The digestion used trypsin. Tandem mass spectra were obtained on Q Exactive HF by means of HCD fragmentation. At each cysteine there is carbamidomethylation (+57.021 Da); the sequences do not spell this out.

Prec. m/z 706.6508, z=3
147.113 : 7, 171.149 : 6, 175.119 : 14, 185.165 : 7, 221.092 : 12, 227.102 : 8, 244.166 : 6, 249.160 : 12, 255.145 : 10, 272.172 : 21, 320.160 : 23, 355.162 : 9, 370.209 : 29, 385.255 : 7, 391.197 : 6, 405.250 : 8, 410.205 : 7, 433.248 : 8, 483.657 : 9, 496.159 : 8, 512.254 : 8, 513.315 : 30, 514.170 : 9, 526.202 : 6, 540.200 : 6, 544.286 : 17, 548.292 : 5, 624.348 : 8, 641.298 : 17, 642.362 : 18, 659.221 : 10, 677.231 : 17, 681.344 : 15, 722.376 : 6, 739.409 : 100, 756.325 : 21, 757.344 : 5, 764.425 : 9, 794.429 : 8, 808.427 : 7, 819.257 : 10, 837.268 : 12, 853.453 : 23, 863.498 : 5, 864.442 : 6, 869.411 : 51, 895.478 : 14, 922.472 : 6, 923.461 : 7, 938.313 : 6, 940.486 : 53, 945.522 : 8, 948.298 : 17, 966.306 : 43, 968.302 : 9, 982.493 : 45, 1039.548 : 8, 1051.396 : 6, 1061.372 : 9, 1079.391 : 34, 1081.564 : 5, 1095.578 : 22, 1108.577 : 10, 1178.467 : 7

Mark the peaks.
| m/z | ion |
|---|---|
| 175.119 | y1 +R |
| 272.172 | y2 +P |
| 385.255 | y3 +L |
| 513.315 | y4 +Q |
| 642.362 | y5 +E |
| 739.409 | y6 +P |
| 370.209 | y6 2+ |
| 853.453 | y7 +N |
| 940.486 | y8 +S |
| 1039.548 | y9 +V |
| 514.170 | b4 |
| 677.231 | b5 +Y |
| 837.268 | b6 +C |
| 966.306 | b7 +E |
| 483.657 | b7 2+ |
| 1079.391 | b8 +L |
| 540.200 | b8 2+ |
| 1178.467 | b9 +V |
| 255.145 | y2-NH3 |
| 624.348 | y5-H2O |
| 722.376 | y6-NH3 |
| 922.472 | y8-H2O |
| 923.461 | y8-NH3 |
| 496.159 | b4-H2O |
| 659.221 | b5-H2O |
| 819.257 | b6-H2O |
| 948.298 | b7-H2O |
| 1061.372 | b8-H2O |
| 938.313 | a7 |
| 1051.396 | a8 |
| 227.102 | PE internal |
| 355.162 | PEQ internal |

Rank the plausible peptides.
{"ECSHYCELVSNPEQLPR": 0.99}

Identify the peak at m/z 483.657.
m/z 483.657 is b7 2+: the first 7 residues (ECSHYCE), charge 2+.

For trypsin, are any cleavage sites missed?
It has none.